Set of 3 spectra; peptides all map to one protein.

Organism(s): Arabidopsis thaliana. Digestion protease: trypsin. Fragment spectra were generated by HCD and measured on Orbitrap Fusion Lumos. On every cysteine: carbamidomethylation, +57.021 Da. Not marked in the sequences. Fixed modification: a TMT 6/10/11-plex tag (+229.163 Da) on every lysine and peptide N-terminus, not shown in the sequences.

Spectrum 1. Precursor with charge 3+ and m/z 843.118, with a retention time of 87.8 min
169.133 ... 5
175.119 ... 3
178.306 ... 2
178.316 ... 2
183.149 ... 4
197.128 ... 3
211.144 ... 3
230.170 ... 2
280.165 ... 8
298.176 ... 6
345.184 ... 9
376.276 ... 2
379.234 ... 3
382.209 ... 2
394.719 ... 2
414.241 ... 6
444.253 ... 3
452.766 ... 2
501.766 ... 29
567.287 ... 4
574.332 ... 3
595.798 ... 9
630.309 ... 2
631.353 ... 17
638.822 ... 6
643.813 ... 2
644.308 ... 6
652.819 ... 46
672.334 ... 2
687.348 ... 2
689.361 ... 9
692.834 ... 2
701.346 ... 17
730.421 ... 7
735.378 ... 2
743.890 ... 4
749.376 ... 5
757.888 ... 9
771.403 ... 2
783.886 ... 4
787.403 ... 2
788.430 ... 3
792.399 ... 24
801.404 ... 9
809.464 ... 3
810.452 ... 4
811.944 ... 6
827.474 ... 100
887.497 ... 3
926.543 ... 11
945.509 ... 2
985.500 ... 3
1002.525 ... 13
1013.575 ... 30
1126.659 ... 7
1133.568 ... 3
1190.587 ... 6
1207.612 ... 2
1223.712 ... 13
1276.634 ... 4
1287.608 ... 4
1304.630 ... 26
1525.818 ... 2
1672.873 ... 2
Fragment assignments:
175.119 y1
631.353 y7
730.421 y8
827.474 y9
414.241 y9++
926.543 y10
1013.575 y11
1126.659 y12
1223.712 y13
1525.818 y16
574.332 b3
689.361 b4
345.184 b4++
788.430 b5
394.719 b5++
887.497 b6
444.253 b6++
1002.525 b7
501.766 b7++
1133.568 b8
567.287 b8++
1190.587 b9
595.798 b9++
1304.630 b10
652.819 b10++
701.346 b11++
757.888 b12++
801.404 b13++
809.464 y9-H2O
810.452 y9-NH3
672.334 b4-NH3
771.403 b5-NH3
985.500 b7-NH3
1287.608 b10-NH3
643.813 b10-H2O++
644.308 b10-NH3++
692.834 b11-NH3++
749.376 b12-NH3++
792.399 b13-H2O++
1276.634 a10
169.133 internal-VP-CO
183.149 internal-PL-CO
197.128 internal-VP
211.144 internal-PL
280.165 internal-PLS-H2O
298.176 internal-PLS
382.209 internal-GNPL
230.170 cleaved tag
Call: RGMDVVDMGNPLSVPVGGATLGR
Est. probability: 99%
Competing matches: -

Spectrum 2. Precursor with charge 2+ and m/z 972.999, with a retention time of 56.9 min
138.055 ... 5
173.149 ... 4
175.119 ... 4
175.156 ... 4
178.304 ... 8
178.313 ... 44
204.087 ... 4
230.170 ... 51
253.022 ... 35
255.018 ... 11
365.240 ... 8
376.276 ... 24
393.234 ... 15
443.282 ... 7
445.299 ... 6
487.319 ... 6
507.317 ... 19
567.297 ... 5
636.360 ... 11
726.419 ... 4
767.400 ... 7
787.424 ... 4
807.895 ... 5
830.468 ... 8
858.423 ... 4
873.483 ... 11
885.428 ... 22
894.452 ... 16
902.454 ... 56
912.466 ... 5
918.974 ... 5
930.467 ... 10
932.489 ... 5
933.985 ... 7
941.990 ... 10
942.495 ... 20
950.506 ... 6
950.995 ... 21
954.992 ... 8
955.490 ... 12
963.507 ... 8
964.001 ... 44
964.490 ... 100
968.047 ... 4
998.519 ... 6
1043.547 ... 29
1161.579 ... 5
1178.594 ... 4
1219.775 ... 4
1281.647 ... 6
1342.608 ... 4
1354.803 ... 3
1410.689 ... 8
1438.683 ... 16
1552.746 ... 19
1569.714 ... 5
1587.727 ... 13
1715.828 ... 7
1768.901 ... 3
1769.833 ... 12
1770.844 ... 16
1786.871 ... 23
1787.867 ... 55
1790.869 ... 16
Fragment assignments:
376.276 y1
507.317 y2
636.360 y3
767.400 y4
930.467 y5
1043.547 y6
807.895 y11++
487.319 b2
787.424 b5
902.454 b6
1178.594 b8
1438.683 b10
1569.714 b11
885.428 b6-NH3
998.519 b7-NH3
1161.579 b8-NH3
1410.689 a10
964.001 parent-H2O++
964.490 parent-NH3++
230.170 cleaved tag
Call: TREGNDLYMEMK
Est. probability: 99%
Competing matches: -

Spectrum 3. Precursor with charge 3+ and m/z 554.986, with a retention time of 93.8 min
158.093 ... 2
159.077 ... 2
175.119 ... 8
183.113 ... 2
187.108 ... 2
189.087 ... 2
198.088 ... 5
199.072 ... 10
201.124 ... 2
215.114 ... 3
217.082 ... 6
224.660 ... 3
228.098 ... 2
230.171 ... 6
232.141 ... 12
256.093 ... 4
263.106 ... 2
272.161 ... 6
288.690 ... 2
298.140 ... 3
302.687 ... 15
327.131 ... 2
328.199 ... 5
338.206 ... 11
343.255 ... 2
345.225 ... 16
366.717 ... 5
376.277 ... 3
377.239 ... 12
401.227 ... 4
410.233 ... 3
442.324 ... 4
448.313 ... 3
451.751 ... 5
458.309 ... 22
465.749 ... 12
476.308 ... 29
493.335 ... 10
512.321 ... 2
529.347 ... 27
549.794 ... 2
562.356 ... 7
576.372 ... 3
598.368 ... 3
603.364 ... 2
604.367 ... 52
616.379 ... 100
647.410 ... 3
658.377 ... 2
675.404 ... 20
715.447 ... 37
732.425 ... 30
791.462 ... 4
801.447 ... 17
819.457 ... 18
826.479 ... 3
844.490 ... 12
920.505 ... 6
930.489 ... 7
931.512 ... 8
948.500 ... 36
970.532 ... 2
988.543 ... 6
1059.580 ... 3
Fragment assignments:
175.119 y1
232.141 y2
345.225 y3
458.309 y4
529.347 y5
616.379 y6
715.447 y7
844.490 y8
988.543 y10
1059.580 y11
377.239 b1
476.308 b2
604.367 b3
675.404 b4
732.425 b5
819.457 b6
948.500 b7
158.093 y1-NH3
215.114 y2-NH3
328.199 y3-NH3
512.321 y5-NH3
598.368 y6-H2O
826.479 y8-H2O
970.532 y10-H2O
658.377 b4-NH3
801.447 b6-H2O
930.489 b7-H2O
448.313 a2
576.372 a3
647.410 a4
791.462 a6
920.505 a7
159.077 internal-SA
187.108 internal-VS
189.087 internal-SE-CO
199.072 internal-SE-H2O
217.082 internal-SE
272.161 internal-SAL
230.171 cleaved tag
Call: FVQAGSEVSALLGR
Est. probability: 99%
Competing matches: -

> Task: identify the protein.
ATP synthase subunit beta, chloroplastic (atpB, P19366).

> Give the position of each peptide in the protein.
RGMDVVDMGNPLSVPVGGATLGR (87-109), TREGNDLYMEMK (206-217), FVQAGSEVSALLGR (278-291).

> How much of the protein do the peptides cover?
Residues covered: 49; residues in the protein: 498; coverage: 10%.